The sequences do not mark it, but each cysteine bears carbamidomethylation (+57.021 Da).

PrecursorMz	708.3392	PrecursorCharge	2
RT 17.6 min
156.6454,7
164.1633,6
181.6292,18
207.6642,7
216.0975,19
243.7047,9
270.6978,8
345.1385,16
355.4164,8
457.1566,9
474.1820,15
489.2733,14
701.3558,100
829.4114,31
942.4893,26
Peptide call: TNEELQPDSVQR
Confidence: 0.99
Mods: none | Formula: C57H94N18O24 | Theoretical neutral mass: 1414.6688 Da | Precursor mass error: -3.5 ppm | Matched intensity: 78% | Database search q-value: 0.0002 | Source protein: Metal resistance protein YCF1 (YCF1, P39109) | Residues: 603-614
Assigned peaks:
ion	m/z
y4	489.27
y6 +PD	701.36
y7 +Q	829.41
y8 +L	942.49
b2 +TN	216.10
b3 +E	345.14
b4 +E	474.18
b4-NH3	457.16

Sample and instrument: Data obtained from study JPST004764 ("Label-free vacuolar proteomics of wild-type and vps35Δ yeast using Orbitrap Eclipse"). Species: Saccharomyces cerevisiae. Digestion of the proteins employed trypsin. MS2 spectra: HCD, acquired on Orbitrap Eclipse.